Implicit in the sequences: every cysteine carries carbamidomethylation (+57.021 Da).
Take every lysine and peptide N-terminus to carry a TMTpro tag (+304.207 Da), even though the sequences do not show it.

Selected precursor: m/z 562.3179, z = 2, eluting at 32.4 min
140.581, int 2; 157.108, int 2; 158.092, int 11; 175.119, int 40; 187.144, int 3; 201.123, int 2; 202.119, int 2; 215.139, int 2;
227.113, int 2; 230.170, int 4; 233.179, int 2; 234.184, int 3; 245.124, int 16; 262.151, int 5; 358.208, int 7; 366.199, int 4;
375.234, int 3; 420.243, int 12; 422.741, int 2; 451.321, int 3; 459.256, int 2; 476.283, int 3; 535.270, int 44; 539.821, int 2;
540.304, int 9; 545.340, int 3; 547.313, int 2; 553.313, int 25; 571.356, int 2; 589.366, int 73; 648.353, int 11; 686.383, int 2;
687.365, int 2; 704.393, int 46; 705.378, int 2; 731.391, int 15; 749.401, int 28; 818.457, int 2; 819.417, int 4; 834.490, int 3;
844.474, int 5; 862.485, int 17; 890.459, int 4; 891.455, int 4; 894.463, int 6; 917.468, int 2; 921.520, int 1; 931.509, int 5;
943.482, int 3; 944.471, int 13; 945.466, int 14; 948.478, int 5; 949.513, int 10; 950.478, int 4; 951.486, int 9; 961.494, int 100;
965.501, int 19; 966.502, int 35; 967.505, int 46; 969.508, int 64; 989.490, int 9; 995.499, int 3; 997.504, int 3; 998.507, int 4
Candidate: DDLTLSR (almost certain)
Modifications: only the fixed ones
Elemental formula: C41[13C]7H83N11[15N]2O17
Backbone bonds with an ion: 6 of 6
Protein: Microtubule-associated protein 2 (Map2, P20357)
Location: 680-686
Order not fixed by the main ion series: none
Peak identities:
140.581, int 2 <n/a>; 157.108, int 2 <y1-H2O>; 158.092, int 11 <y1-NH3>; 175.119, int 40 <y1>; 187.144, int 3 <int(LT-CO)>; 201.123, int 2 <int(LS)>; 202.119, int 2 <n/a>; 215.139, int 2 <int(LT)>;
227.113, int 2 <n/a>; 230.170, int 4 <n/a>; 233.179, int 2 <n/a>; 234.184, int 3 <n/a>; 245.124, int 16 <y2-NH3>; 262.151, int 5 <y2>; 358.208, int 7 <y3-NH3>; 366.199, int 4 <n/a>;
375.234, int 3 <y3>; 420.243, int 12 <b1>; 422.741, int 2 <n/a>; 451.321, int 3 <n/a>; 459.256, int 2 <y4-NH3>; 476.283, int 3 <y4>; 535.270, int 44 <b2>; 539.821, int 2 <n/a>;
540.304, int 9 <n/a>; 545.340, int 3 <n/a>; 547.313, int 2 <n/a>; 553.313, int 25 <p-H2O 2+>; 571.356, int 2 <y5-H2O>; 589.366, int 73 <y5>; 648.353, int 11 <b3>; 686.383, int 2 <y6-H2O>;
687.365, int 2 <y6-NH3>; 704.393, int 46 <y6>; 705.378, int 2 <n/a>; 731.391, int 15 <b4-H2O>; 749.401, int 28 <b4>; 818.457, int 2 <n/a>; 819.417, int 4 <n/a>; 834.490, int 3 <a5>;
844.474, int 5 <b5-H2O>; 862.485, int 17 <b5>; 890.459, int 4 <n/a>; 891.455, int 4 <n/a>; 894.463, int 6 <n/a>; 917.468, int 2 <n/a>; 921.520, int 1 <a6>; 931.509, int 5 <b6-H2O>;
943.482, int 3 <n/a>; 944.471, int 13 <n/a>; 945.466, int 14 <n/a>; 948.478, int 5 <n/a>; 949.513, int 10 <b6>; 950.478, int 4 <n/a>; 951.486, int 9 <n/a>; 961.494, int 100 <n/a>;
965.501, int 19 <n/a>; 966.502, int 35 <n/a>; 967.505, int 46 <n/a>; 969.508, int 64 <n/a>; 989.490, int 9 <n/a>; 995.499, int 3 <n/a>; 997.504, int 3 <n/a>; 998.507, int 4 <n/a>

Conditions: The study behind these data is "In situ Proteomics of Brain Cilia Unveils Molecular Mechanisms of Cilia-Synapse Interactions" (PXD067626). The sample was obtained from Mus musculus. The sample was digested using trypsin. Acquired with HCD fragmentation.